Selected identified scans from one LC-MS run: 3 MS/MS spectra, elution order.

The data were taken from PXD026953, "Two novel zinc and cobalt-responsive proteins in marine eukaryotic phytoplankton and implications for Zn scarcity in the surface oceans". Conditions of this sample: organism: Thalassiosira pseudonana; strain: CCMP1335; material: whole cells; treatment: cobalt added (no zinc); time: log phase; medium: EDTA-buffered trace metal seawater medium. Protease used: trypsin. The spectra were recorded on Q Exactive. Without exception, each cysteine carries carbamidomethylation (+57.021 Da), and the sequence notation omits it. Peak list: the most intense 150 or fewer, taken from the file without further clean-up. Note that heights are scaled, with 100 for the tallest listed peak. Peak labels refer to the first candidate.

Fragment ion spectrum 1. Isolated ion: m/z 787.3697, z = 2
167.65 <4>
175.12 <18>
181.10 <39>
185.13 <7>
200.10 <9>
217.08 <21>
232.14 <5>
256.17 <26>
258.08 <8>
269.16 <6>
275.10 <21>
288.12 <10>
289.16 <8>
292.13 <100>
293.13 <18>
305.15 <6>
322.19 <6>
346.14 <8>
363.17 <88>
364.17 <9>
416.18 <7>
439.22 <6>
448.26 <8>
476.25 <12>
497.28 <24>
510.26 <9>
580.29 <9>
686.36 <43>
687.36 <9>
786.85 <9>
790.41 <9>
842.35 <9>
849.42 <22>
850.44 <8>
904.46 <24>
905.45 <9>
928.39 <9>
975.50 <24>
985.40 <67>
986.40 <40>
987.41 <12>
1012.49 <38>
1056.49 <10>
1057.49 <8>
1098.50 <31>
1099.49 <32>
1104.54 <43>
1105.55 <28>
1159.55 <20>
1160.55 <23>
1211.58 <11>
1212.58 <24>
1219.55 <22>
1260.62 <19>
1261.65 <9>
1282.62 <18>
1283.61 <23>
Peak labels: {"439.22": "y3", "510.26": "y4", "928.39": "y8", "985.40": "y9", "1098.50": "y10", "1211.58": "y11", "1282.62": "y12", "292.13": "b2", "363.17": "b3", "476.25": "b4", "790.41": "b8", "275.10": "b2-NH3", "346.14": "b3-NH3", "448.26": "a4", "293.13": "b2 isotope", "364.17": "b3 isotope", "986.40": "y9 isotope", "987.41": "y9 2nd isotope", "1099.49": "y10 isotope", "1283.61": "y12 isotope"}
Top hit: YQALLGSGCNAYEK
P(correct): 0.99
Measured neutral mass: 1572.725 Da
Probably co-isolated: AALVYGQMNEPPGAR, 2+, precursor 787.39. Ions: y1 175.12, b3 256.17, y5 497.28, y10 1056.49, y11 1219.55

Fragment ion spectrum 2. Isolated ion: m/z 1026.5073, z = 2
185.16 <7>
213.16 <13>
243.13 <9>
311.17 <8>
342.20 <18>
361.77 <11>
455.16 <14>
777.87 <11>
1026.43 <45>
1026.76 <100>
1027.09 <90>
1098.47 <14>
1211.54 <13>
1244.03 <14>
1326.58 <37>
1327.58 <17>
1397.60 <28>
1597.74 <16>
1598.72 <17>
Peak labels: {"1098.47": "y9", "1211.54": "y10", "1326.58": "y11", "1397.60": "y12", "1597.74": "y14", "213.16": "b2", "342.20": "b3", "185.16": "a2", "243.13": "internal-IE", "1327.58": "y11 isotope"}
Top hit: VIELSLADLNNNEAMSYR
P(correct): 0.90
Measured neutral mass: 2051.000 Da

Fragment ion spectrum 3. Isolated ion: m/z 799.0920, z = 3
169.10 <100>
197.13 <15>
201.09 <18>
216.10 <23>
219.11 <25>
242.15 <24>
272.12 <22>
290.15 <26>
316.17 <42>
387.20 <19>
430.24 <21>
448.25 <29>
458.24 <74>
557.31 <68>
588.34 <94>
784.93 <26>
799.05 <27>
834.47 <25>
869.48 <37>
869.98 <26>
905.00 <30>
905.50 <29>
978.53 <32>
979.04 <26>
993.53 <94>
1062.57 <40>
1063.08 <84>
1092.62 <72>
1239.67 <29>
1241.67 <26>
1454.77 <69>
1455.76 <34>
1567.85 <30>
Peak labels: {"588.34": "y6", "993.53": "y9", "1092.62": "y10", "1239.67": "y11", "1454.77": "y13", "1567.85": "y14", "869.48": "y16 2+", "905.00": "y17 2+", "978.53": "y18 2+", "1062.57": "y20 2+", "272.12": "b3", "169.10": "internal-PA", "197.13": "internal-PV", "201.09": "internal-AE", "216.10": "internal-SQ", "219.11": "internal-AF", "242.15": "internal-AAV", "290.15": "internal-AFA", "316.17": "internal-PAF", "387.20": "internal-PAFA", "458.24": "internal-PAFAA", "557.31": "internal-PAFAAV", "869.98": "y16 2+ isotope", "905.50": "y17 2+ isotope", "979.04": "y18 2+ isotope", "1063.08": "y20 2+ isotope", "1455.76": "y13 isotope"}
Top hit: AAEPAFAAVLSQFVYNKPVSSAK
P(correct): 0.90
Measured neutral mass: 2394.254 Da